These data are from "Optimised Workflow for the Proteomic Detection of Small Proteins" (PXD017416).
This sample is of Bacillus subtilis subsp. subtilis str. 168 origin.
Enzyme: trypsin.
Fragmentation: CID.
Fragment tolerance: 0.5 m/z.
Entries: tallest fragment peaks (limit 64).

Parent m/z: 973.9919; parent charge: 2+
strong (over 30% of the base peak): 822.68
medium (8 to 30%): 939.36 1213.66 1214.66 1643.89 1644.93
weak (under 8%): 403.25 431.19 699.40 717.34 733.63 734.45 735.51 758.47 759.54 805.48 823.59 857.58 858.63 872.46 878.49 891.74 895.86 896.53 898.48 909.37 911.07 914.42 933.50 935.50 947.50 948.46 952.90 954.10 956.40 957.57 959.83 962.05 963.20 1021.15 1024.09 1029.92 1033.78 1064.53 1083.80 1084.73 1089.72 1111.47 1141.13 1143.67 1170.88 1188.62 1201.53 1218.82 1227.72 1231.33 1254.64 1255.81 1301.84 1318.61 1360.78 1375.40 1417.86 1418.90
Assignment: [Carbamidomethyl]-VFPEGFPDELLQELEK
Estimated probability: 0.85
Error: +1.0 ppm; Share of listed intensity explained: 63%; Bond coverage: 5 of 15; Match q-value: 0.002; Source protein: Phosphopentomutase (drm, P46353); Location: 105-120; Neutral mass: 1945.969 Da; Order taken from the database: V1-F2, P3-G5, P7-E9, L11-K16
Peak assignments: 822.68 -> y(14)++ | 1213.66 -> y(10) | 1643.89 -> y(14) | 1644.93 -> y(14) isotope | 1214.66 -> y(10) isotope | 734.45 -> b(6) | 1360.78 -> y(11) | 759.54 -> y(6) | 872.46 -> y(7) | 717.34 -> b(6)-NH3 | 1188.62 -> b(10) | 735.51 -> b(6) isotope